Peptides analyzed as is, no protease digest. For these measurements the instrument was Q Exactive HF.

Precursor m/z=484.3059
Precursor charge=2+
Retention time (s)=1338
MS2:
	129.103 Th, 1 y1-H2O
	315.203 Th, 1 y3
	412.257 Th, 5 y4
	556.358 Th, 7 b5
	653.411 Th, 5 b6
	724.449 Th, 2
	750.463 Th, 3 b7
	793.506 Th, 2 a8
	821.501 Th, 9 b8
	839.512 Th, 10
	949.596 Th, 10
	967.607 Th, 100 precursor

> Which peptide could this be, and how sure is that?
RLSAKPPAK 99%

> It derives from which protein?
Non-histone chromosomal protein HMG-14 (HMGN1, P05114), residues 23 to 31.

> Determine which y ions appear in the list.
y3 and y4.

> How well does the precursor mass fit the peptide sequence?
Compared with the calculated m/z (484.3060), the error amounts to -0.2 ppm.